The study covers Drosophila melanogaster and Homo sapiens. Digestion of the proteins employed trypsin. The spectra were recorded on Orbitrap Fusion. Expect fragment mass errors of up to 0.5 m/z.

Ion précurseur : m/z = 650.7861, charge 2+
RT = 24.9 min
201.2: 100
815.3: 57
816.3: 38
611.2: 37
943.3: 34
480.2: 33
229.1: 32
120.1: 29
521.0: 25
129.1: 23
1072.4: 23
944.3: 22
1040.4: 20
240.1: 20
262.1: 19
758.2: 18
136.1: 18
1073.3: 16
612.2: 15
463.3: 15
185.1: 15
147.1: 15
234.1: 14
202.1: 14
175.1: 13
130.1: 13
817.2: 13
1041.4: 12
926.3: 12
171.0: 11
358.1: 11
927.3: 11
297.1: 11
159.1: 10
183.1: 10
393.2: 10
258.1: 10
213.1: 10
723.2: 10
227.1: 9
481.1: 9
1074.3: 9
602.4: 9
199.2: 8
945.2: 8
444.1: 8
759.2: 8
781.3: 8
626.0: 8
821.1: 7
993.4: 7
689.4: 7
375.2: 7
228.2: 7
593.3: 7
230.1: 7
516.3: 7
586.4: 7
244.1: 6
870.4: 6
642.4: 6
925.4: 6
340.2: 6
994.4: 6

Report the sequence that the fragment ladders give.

The neutral mass calculated from the precursor m/z 650.7861 and charge 2+ is 1299.558 Da.

The y-ion series, read from the C-terminus, with a start of 19.018 (water plus a proton):
y1 175.1: +156.1 = R
y2 262.1: +87.0 = S
y3 393.2: +131.1 = M
y4 480.2: +87.0 = S
y5 611.2: +131.0 = M
y6 758.2: +147.0 = F
y7 815.3: +57.1 = G
y8 943.3: +128.0 = K/Q
y9 1072.4: +129.1 = E
Delta (MH+ - last y): 228.2 = maybe D + L/I, or E + V, or M + P, or N + N; order not shown

In the b series, reading runs from the N-terminus and begins at a proton (1.007):
b2 229.1: +228.1 = maybe D + L/I, or E + V, or M + P, or N + N; order not shown
b3 358.1: +129.0 = E

So far the sequence reads <gap 228.1>E(K/Q)GFMSMSR, with masses in place of the unread parts.

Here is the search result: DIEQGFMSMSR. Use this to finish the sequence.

228.1 = DI (calculated 228.111)
Whole peptide: calculated 1299.559 Da, measured 1299.558.

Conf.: 99%
Peak identities: 201.2: a2 | 815.3: y7 | 816.3: y7 iso1 | 611.2: y5 | 943.3: y8 | 480.2: y4 | 229.1: b2 | 120.1: imm(F) | 1072.4: y9 | 944.3: y8 iso1 | 262.1: y2 | 758.2: y6 | 1073.3: y9 iso1 | 612.2: y5 iso1 | 175.1: y1 | 926.3: y8-NH3 | 358.1: b3 | 393.2: y3 | 481.1: y4 iso1 | 759.2: y6 iso1 | 375.2: y3-H2O | 244.1: y2-H2O | 925.4: y8-H2O | 340.2: b3-H2O